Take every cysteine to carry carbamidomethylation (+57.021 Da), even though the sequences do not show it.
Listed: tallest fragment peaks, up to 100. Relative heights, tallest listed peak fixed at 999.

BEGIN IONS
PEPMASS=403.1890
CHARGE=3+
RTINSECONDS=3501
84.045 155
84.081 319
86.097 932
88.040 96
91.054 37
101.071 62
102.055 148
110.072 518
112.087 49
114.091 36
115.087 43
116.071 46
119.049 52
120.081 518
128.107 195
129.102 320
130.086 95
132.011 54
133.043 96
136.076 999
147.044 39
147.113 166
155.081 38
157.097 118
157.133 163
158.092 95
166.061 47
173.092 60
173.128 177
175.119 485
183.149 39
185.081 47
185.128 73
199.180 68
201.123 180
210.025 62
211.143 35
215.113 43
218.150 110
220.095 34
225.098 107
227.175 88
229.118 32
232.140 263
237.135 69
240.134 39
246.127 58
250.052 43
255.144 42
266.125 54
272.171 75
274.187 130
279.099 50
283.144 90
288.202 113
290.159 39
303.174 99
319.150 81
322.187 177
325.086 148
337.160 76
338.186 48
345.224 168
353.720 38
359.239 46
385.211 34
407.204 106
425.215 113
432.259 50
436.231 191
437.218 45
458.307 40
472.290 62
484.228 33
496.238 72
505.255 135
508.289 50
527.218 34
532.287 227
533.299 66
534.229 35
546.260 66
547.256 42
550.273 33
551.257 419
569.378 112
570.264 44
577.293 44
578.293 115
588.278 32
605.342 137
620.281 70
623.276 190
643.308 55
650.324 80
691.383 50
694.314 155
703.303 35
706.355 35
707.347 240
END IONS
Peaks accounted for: 175.12 [y_1 +R]; 232.14 [y_2 +G]; 345.22 [y_3 +I]; 505.26 [y_4 +C]; 620.28 [y_5 +D]; 225.10 [b_2 +HS]; 338.19 [b_3 +L]; 425.22 [b_4 +S]; 588.28 [b_5 +Y]; 703.30 [b_6 +D]; 158.09 [y_1-NH3]; 215.11 [y_2-NH3]; 407.20 [b_4-H2O]; 570.26 [b_5-H2O]; 86.10 [immonium L/I]; 88.04 [immonium D]; 110.07 [immonium H]; 112.09 [immonium R-NH3]; 133.04 [immonium C(cam)]; 136.08 [immonium Y]
Possible identities:
1) HSLSYDCIGR | 99%
Mods: only the fixed ones
Elemental formula: C50H78N16O17S
Bond coverage: 8 of 9
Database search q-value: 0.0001
Protein: Hydroxymethylglutaryl-CoA synthase, cytoplasmic (Hmgcs1, Q8JZK9)
Measured neutral mass: 1206.545 Da
Residues whose order the peaks leave open: H1-S2

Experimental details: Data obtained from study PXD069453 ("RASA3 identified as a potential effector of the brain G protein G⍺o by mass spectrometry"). Material from Mus musculus was analysed. Sample conditions: material: whole brain lysate immunoprecipitate; treatment: anti-Gαo IP, GDP; dose: 100 µM nucleotide; extract: gel plug in-gel tryptic digest. The digestion used trypsin. Instrument = Q Exactive Plus.